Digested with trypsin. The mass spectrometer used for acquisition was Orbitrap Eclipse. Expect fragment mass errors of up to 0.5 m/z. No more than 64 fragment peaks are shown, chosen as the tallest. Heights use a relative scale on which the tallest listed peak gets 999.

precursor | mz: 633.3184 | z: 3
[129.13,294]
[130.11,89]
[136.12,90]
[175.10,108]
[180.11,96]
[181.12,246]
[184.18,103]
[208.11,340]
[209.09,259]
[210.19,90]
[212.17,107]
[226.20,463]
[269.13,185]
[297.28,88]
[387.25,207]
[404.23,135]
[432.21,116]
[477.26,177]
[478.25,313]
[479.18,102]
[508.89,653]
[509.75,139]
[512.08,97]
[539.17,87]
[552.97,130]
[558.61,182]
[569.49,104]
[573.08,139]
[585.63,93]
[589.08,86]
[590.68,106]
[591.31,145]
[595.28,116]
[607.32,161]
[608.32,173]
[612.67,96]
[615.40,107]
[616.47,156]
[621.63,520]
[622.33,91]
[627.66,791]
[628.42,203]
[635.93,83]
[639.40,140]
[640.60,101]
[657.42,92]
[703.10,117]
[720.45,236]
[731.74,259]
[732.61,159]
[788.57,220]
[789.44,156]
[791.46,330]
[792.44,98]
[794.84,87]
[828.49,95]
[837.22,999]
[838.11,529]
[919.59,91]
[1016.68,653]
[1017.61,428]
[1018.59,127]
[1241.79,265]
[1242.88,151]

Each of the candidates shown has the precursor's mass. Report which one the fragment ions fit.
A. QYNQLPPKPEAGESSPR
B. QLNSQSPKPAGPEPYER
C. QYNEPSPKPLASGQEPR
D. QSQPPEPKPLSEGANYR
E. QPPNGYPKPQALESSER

Option E. Matched b and y fragment ions: 4 for A, 2 for B, 4 for C, 4 for D and 17 for E.

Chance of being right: 99%
Assigned peaks: 837.22 is y15(2+), 627.66 is precursor-H2O(3+), 508.89 is y9(2+), 1016.68 is y9, 621.63 is y11(2+), 226.20 is b2, 1017.61 is y9 isotope, 208.11 is b2-H2O, 791.46 is y7, 478.25 is y4, 1241.79 is y11, 731.74 is y13(2+), 720.45 is y6, 788.57 is y14(2+), 558.61 is y15(3+), 477.26 is b5-NH3, 607.32 is y5, 1242.88 is y11 isotope, 639.40 is b6-H2O, 573.08 is y10(2+), 703.10 is y12(2+), 175.10 is y1, 479.18 is y4 isotope, 792.44 is y7 isotope, 657.42 is b6, 919.59 is y8, 136.12 is immonium Y